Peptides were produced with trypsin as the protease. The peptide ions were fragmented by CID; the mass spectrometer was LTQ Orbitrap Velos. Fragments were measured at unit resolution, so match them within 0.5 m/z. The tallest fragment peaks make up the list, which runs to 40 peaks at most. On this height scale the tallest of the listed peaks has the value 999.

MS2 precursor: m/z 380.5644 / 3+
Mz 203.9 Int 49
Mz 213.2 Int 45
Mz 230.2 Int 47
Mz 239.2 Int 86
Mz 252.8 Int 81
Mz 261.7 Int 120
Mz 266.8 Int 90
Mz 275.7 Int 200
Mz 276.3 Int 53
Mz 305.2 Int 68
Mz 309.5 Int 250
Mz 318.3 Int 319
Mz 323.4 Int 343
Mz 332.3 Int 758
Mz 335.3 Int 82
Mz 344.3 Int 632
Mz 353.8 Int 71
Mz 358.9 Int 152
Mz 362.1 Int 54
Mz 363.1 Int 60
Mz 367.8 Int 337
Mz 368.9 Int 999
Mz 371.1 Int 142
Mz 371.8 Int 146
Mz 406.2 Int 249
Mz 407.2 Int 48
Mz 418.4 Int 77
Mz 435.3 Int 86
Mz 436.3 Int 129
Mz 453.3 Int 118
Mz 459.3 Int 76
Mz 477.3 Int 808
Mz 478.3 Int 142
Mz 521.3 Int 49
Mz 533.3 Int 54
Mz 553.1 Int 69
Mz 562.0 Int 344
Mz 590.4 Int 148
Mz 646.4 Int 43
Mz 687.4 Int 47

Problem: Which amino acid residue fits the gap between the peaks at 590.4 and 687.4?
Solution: The residue mass of proline (P) is 97.1, which matches the gap of 97.0.

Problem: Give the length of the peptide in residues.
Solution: 11 residues long.

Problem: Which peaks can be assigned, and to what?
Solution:
305.2,y(3)
406.2,y(4)
203.9,y(4)++
477.3,y(5)
590.4,y(6)
687.4,y(7)
344.3,y(7)++
453.3,b(4)
275.7,b(5)++
332.3,b(6)++
367.8,b(7)++
418.4,b(8)++
459.3,y(5)-H2O
335.3,y(7)-H2O++
435.3,b(4)-H2O
436.3,b(4)-NH3
533.3,b(5)-NH3
266.8,b(5)-H2O++
646.4,b(6)-NH3
323.4,b(6)-H2O++
358.9,b(7)-H2O++
239.2,y(5)++ or b(2)-H2O
407.2,y(4) isotope
478.3,y(5) isotope

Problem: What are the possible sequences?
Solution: QKPVPIATASK (prob. 99%)

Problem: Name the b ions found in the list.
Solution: b4, b5, b6, b7 and b8.

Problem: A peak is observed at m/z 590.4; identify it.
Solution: m/z 590.4: y(6), the last 6 residues (IATASK), charge 1+.

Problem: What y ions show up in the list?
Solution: y3, y4, y5, y6 and y7.